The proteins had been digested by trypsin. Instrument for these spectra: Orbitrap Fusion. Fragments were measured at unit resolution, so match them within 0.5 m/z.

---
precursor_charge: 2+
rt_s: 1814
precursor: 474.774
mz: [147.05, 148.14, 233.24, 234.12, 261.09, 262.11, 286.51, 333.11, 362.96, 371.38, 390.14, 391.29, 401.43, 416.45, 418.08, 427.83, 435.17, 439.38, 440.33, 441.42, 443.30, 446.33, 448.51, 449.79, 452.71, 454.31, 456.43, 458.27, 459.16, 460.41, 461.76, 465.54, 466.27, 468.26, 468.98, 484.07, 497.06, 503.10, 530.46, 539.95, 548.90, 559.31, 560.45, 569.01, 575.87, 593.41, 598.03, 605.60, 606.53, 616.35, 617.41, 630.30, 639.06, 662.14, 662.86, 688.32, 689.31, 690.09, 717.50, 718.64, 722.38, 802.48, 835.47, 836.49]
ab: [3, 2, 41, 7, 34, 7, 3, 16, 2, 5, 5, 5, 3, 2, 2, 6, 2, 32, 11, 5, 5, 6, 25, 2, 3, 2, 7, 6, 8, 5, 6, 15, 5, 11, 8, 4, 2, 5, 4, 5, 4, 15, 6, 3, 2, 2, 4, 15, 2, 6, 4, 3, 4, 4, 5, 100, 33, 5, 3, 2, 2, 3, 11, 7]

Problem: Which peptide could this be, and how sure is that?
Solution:
1. LFEIIGEK [99%]

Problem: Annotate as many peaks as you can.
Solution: 147.05 [y(1)], 333.11 [y(3)], 446.33 [y(4)], 559.31 [y(5)], 688.32 [y(6)], 835.47 [y(7)], 261.09 [b(2)], 390.14 [b(3)], 616.35 [b(5)], 802.48 [b(7)], 233.24 [a(2)], 465.54 [prec-H2O++], 560.45 [y(5) isotope], 689.31 [y(6) isotope], 836.49 [y(7) isotope]

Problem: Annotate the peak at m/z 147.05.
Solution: That's y(1) at m/z 147.05, in other words the last residue (K), charge 1+.

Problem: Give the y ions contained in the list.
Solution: y1, y3, y4, y5, y6 and y7.

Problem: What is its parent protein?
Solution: Gamma-glutamyl-gamma-aminobutyrate hydrolase family protein (PTZ04_05655, A0ABT5ULG6), residues 164 to 171 (other genes whose proteins hold it: 2).